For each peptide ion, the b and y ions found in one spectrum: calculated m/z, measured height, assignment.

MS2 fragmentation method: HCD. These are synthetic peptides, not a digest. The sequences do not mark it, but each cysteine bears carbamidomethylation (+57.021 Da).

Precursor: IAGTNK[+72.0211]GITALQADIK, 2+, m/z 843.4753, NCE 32
(1029.59,100) [y(10)+]
(859.49,77) [y(8)+]
(147.11,39) [y(1)+]
(260.20,34) [y(2)+]
(758.44,33) [y(7)+]
(687.40,29) [y(6)+]
(574.32,24) [y(5)+]
(185.13,22) [b(2)+]
(972.57,22) [y(9)+]
(375.22,21) [y(3)+]
(1229.71,21) [y(11)+]
(242.15,20) [b(3)+]
(446.26,20) [y(4)+]
(343.20,17) [b(4)+]
(1343.75,15) [y(12)+]
(657.36,15) [b(6)+]
(770.42,12) [b(15)++]
(714.38,11) [b(7)+]
(457.24,10) [b(5)+]
(615.36,9) [y(11)++]
(999.55,8) [b(10)+]
(827.46,7) [b(8)+]
(414.23,5) [b(8)++]
(656.37,4) [b(13)++]
(786.93,4) [y(15)++]
(1444.80,2) [y(13)+]
(1501.82,1) [y(14)+]
(1572.86,1) [y(15)+]
(1311.73,1) [b(13)+]
(1539.84,1) [b(15)+]

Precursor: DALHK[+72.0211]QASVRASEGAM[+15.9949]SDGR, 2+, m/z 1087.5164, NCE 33
(1178.63,100) [b(10)+]
(1336.70,76) [b(12)+]
(1249.66,53) [b(11)+]
(1522.76,31) [b(14)+]
(1465.74,17) [b(13)+]
(347.17,10) [y(3)+]
(581.23,9) [y(5)+]
(187.07,6) [b(2)+]
(175.12,5) [y(1)+]
(652.27,4) [y(6)+]
(232.14,2) [y(2)+]

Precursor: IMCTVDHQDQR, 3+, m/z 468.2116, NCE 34
(303.18,100) [y(2)+]
(683.32,39) [y(5)+]
(798.35,35) [y(6)+]
(579.75,21) [y(9)++]
(998.47,21) [y(8)+]
(897.42,20) [y(7)+]
(546.26,19) [y(4)+]
(175.12,13) [y(1)+]
(499.74,11) [y(8)++]
(645.27,9) [y(10)++]
(342.16,9) [y(5)++]
(399.68,8) [y(6)++]
(449.21,7) [y(7)++]
(418.20,6) [y(3)+]
(245.13,5) [b(2)+]
(1158.50,4) [y(9)+]

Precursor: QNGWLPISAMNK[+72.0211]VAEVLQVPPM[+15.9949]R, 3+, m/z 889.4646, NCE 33
(516.26,100) [y(4)+]
(599.29,19) [b(5)+]
(175.12,19) [y(1)+]
(615.33,18) [y(5)+]
(1155.62,18) [y(10)+]
(706.85,17) [b(12)++]
(856.47,14) [y(7)+]
(743.39,13) [y(6)+]
(486.21,11) [b(4)+]
(1212.58,9) [b(11)+]
(243.11,8) [b(2)+]
(1254.69,7) [y(11)+]
(896.46,6) [b(8)+]
(809.43,5) [b(7)+]
(300.13,5) [b(3)+]
(419.21,5) [y(3)+]

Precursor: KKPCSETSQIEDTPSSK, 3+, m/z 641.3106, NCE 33
(763.35,100) [y(7)+]
(418.23,69) [y(4)+]
(876.43,67) [y(8)+]
(634.30,47) [y(6)+]
(129.10,41) [b(2)++]
(1046.49,35) [b(9)+]
(519.28,34) [y(5)+]
(523.75,31) [b(9)++]
(730.36,17) [b(6)+]
(918.43,14) [b(8)+]
(459.72,11) [b(8)++]
(147.11,10) [y(1)+]
(234.14,9) [y(2)+]